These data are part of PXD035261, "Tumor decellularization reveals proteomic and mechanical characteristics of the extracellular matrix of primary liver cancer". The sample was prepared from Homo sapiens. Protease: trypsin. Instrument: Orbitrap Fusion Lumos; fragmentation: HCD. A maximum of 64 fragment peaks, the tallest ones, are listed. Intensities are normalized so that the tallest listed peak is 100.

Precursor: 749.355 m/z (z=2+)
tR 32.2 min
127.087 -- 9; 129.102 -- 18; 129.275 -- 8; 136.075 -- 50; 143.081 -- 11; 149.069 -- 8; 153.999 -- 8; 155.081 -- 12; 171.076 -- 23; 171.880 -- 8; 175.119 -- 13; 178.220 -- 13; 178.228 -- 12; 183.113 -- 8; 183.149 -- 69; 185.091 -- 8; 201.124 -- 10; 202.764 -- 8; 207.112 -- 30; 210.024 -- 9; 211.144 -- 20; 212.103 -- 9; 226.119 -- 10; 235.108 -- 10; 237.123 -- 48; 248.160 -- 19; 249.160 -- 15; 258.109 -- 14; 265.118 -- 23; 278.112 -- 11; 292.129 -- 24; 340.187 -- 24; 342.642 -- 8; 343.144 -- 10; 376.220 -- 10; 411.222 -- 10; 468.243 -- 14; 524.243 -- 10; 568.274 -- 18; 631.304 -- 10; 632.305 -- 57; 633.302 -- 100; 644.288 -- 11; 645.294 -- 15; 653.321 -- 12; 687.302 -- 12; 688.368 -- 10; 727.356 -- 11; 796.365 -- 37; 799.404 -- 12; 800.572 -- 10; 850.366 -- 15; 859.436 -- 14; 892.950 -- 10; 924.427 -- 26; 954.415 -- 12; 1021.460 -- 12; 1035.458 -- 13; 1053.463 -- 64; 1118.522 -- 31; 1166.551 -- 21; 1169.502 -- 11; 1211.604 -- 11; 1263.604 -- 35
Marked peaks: 129.102 y1-H2O; 136.075 immonium Y; 207.112 a2; 235.108 b2; 248.160 y2; 340.187 internal PIE; 376.220 y3; 468.243 internal PIEQ; 631.304 internal PIEQY; 632.305 y10 2+; 633.302 y5; 796.365 y6; 924.427 y7; 1035.458 y8-H2O; 1053.463 y8; 1166.551 y9; 1263.604 y10
Likeliest peptide: AYPIEQYPC(cam)QTK
Confidence: 0.99
Modified residues: carbamidomethylation on C9
Formula: C67H100N16O21S
Calculated monoisotopic mass: 1496.6970 Da
Explained intensity: 44%
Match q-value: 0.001
Neutral mass: 1496.695 Da
Stretches of unproven order: A1-Y2, P8-C9, T11-K12